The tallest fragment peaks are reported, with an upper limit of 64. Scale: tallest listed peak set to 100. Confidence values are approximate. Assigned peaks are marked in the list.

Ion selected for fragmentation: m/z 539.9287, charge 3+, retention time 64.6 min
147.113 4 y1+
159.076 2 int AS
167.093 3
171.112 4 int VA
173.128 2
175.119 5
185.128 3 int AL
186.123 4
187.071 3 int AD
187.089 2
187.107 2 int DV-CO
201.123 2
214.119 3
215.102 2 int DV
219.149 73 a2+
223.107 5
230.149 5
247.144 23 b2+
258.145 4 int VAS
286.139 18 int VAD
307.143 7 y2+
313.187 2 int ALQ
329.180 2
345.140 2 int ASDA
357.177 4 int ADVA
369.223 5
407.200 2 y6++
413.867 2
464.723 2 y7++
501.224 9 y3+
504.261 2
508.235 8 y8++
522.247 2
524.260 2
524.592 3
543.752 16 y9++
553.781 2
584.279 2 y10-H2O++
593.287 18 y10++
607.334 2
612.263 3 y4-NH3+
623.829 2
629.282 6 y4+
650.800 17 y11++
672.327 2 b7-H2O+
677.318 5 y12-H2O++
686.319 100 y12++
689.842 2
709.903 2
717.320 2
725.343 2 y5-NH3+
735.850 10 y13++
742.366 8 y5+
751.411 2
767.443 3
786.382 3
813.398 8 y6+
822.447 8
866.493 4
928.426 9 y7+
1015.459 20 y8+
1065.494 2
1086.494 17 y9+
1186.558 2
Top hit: FVADVASDALQH[Carbamidomethyl]C[Carbamidomethyl]K - 0.90
Modified residues: carbamidomethylation on H12 and carbamidomethylation on C13
Theoretical neutral mass: 1616.7617 Da
Matched intensity: 83%
Bond coverage: 13 of 13
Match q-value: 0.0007
Measured neutral mass: 1616.764 Da
Residues the ladder does not order: none

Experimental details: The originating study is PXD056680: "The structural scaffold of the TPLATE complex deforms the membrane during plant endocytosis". The analysed material came from Arabidopsis thaliana. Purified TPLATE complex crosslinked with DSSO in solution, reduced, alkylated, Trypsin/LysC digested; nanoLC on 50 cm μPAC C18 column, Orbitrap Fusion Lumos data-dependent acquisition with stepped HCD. Peptides were produced with trypsin as the protease.